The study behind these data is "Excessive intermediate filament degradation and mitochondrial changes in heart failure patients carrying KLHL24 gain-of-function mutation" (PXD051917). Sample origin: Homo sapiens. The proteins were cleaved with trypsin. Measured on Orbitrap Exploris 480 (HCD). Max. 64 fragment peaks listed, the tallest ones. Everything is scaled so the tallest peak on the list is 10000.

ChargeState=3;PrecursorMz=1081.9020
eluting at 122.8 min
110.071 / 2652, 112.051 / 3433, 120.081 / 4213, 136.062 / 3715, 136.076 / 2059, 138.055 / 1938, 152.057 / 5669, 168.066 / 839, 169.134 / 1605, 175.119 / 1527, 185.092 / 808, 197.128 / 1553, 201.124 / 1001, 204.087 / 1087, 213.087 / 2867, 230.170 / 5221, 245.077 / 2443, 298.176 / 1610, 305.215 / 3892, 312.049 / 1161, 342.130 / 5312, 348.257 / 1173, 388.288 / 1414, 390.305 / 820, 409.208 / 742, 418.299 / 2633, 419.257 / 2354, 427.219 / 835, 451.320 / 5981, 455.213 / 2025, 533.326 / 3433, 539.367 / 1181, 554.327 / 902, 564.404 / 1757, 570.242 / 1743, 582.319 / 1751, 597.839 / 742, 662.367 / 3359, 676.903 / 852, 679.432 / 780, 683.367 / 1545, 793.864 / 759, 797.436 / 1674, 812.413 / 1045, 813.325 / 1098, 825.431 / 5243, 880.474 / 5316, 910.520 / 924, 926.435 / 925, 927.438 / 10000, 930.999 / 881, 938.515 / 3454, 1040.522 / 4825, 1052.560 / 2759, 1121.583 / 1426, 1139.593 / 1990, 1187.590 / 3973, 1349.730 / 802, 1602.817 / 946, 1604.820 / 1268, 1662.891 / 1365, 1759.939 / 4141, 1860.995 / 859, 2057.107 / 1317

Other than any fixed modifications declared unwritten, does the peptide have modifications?
The answer is yes: a TMTpro tag on the N-terminus and a TMTpro tag on K22.

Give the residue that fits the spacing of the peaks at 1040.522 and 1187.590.
Here the gap is 147.068, a match for phenylalanine (F) with its residue mass of 147.068.

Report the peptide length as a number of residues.
22 amino acid residues.

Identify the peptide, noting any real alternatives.
(tmtpro)-NYTEDIFPVTPPELEETIRDEK(tmtpro) (0.99)

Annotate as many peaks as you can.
{"y1": 451.320, "y7 2+": 597.839, "y11": 1662.891, "y12": 1759.939, "y12 2+": 880.474, "y13": 1860.995, "y13 2+": 930.999, "y15": 2057.107, "b1": 419.257, "b2": 582.319, "b3": 683.367, "b4": 812.413, "b5": 927.438, "b6": 1040.522, "b7": 1187.590, "a2": 554.327, "int. PVT": 298.176, "imm(F)": 120.081, "imm(Y)": 136.076, "intact tag": 305.215}

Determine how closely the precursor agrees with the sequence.
The theoretical value, m/z 1081.9021, yields a relative error of -0.1 ppm.

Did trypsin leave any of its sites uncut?
missed=1; after R19.